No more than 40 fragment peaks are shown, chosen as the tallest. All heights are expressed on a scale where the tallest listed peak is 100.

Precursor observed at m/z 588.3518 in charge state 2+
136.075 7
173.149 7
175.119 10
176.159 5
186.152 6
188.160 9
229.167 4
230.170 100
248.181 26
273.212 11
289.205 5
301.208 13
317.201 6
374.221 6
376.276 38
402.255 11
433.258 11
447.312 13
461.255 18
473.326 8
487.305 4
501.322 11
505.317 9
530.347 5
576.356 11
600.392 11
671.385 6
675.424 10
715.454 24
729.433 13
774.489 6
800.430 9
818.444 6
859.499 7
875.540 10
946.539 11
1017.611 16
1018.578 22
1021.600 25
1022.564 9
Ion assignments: 376.276 is y1, 505.317 is y2, 715.454 is y4, 859.499 is y6, 317.201 is b1, 374.221 is b2, 461.255 is b3, 671.385 is b5, 800.430 is b6, 487.305 is y2-H2O, 600.392 is y3-H2O, 289.205 is a1, 433.258 is a3, 230.170 is intact tag
Top hit: [+229.1629]-SGSPLEK[+229.1629], probability 0.90
Molecular formula: C46[13C]8H92N10[15N]2O16; Monoisotopic mass: 1174.6963 Da; Mass error: -6.2 ppm; Matched intensity: 47%; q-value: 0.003; Organism: Homo sapiens; Measured neutral mass: 1174.689 Da

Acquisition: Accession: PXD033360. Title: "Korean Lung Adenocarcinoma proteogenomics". The sample was sourced from Homo sapiens. Recorded for this sample: material: lung tissue; clinical group: never-smoker lung adenocarcinoma without EGFR or ALK alteration; extract: tryptic peptides, high-pH reversed-phase fraction, global proteome; fraction: 19. The enzyme used for digestion was trypsin. How were the spectra acquired? On Q Exactive, using HCD.